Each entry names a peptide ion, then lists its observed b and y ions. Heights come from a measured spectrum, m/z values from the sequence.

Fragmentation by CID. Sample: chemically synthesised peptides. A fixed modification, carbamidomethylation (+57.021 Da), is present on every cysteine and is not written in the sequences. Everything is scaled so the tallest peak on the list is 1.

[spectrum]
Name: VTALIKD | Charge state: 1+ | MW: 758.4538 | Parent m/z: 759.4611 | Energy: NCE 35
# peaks
262.140;0.26 = y2
272.160;0.11 = b3
375.224;0.28 = y3
385.245;0.89 = b4
488.308;0.10 = y4
498.329;1.00 = b5
559.345;0.22 = y5
626.424;0.18 = b6
660.393;0.04 = y6

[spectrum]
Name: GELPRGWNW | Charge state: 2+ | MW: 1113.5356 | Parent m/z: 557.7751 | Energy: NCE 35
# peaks
187.071;0.10 = b2
205.097;0.21 = y1
300.155;0.25 = b3
319.140;0.17 = y2
397.208;0.01 = b4
408.201;0.15 = y6++
455.730;0.14 = b8++
464.743;0.75 = y7++
505.219;0.02 = y3
529.264;0.02 = y8++
553.309;0.01 = b5
610.331;0.03 = b6
718.342;0.04 = y5
796.410;0.31 = b7
815.395;1.00 = y6
910.453;0.57 = b8
928.479;0.14 = y7

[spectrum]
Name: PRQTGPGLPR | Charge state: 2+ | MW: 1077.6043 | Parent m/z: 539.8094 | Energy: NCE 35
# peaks
175.119;0.11 = y1
254.161;0.44 = b2
272.172;0.31 = y2
347.685;0.02 = b7++
349.203;0.01 = y7++
382.220;0.08 = b3
385.256;0.07 = y3
404.227;0.06 = b8++
442.277;0.05 = y4
452.754;0.05 = b9++
483.267;0.40 = b4
491.283;0.19 = y9++
596.352;0.41 = y6
637.342;0.02 = b6
694.363;0.20 = b7
697.399;0.35 = y7
807.447;1.00 = b8
825.458;0.89 = y8
904.500;0.15 = b9
981.559;0.01 = y9

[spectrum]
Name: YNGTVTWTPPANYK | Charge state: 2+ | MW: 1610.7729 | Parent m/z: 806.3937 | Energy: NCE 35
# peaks
278.114;0.02 = b2
310.176;0.02 = y2
424.219;0.03 = y3
436.183;0.02 = b4
535.251;0.04 = b5
592.309;0.05 = y5
636.299;0.03 = b6
667.841;0.03 = y12++
689.362;1.00 = y6
724.862;0.02 = y13++
790.409;0.56 = y7
822.378;0.04 = b7
923.426;0.18 = b8
976.489;0.24 = y8
1020.479;0.03 = b9
1077.536;0.51 = y9
1176.605;0.12 = y10
1188.568;0.02 = b11
1277.652;0.02 = y11
1302.611;0.02 = b12
1334.674;0.05 = y12
1465.675;0.02 = b13

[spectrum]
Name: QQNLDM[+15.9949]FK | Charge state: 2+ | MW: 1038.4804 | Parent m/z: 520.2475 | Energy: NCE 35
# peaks
294.181;0.08 = y2
441.217;0.17 = y3
556.244;1.00 = y4
669.328;0.12 = y5
783.371;0.25 = y6